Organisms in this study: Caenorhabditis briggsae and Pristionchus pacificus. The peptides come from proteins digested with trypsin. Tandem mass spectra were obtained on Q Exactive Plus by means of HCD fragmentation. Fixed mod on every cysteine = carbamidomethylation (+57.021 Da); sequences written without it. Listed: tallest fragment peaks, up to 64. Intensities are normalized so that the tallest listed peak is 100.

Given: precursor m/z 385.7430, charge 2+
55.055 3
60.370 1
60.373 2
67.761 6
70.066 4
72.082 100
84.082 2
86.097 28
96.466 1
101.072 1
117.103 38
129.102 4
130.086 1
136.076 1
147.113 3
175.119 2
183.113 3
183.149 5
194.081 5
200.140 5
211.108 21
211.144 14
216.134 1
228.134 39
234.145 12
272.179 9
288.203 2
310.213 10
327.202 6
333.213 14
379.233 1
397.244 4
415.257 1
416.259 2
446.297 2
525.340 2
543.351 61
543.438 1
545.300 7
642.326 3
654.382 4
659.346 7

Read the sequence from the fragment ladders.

Precursor (2+) at m/z 385.7430: neutral mass 769.471 Da.

y series, reading in from the C-terminus, initial value water plus a proton (19.018):
y1 147.113: +128.095 = K
y2 234.145: +87.032 = S
y3 333.213: +99.068 = V
y4 446.297: +113.084 = L/I
y5 543.351: +97.054 = P
Difference between MH+ and the last y ion: 227.13 = a gap that may be A + R, or L/I + N, or Q + V (this step gives no order)

Putting the steps together: [gap 227.13]PLVSK. This is not a full sequence. Leu and Ile weigh the same, so both are written L.

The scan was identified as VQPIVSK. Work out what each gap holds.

227.13 = VQ (calculated 227.127)
Total: 769.470 Da calculated, 769.471 Da from the precursor.

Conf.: fairly high, 95%
Ions assigned:
mz,ion
70.066,Imm-P
72.082,Imm-V
84.082,Imm-K-NH3
86.097,Imm-L/I
101.072,Imm-Q
129.102,y1-H2O
130.086,y1-NH3
147.113,y1
183.149,int. PI-CO
200.140,a2
211.108,b2-NH3
211.144,int. PI
216.134,y2-H2O
228.134,b2
234.145,y2
272.179,y5++
310.213,int. PIV
327.202,y6-H2O++
333.213,y3
397.244,int. PIVS
446.297,y4
525.340,y5-H2O
543.351,y5
654.382,y6-NH3